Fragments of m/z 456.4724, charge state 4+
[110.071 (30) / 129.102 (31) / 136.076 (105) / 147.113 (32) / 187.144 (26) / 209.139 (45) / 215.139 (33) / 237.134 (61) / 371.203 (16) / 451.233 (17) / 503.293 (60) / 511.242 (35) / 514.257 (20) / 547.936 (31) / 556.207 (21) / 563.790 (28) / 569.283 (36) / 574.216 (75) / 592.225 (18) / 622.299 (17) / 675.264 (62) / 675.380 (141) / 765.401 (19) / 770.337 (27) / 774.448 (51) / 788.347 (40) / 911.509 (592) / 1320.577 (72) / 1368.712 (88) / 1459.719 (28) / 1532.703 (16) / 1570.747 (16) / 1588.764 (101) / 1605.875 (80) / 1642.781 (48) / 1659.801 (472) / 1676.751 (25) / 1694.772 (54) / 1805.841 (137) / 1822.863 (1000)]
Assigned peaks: nothing assigned
Best candidate: unassigned
Neutral mass: 1821.860 Da

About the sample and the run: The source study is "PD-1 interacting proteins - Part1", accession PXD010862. The sample under study is from Mus musculus. The sample: material: CD4+ effector T cells; extract: Strep-Tactin affinity purification of PD-1 complexes. Enzymatic digestion was performed using trypsin. Acquisition instrument: Orbitrap Fusion Lumos. The peak lists were processed by MaxQuant, which moves fragments of known charge to their 1+ m/z.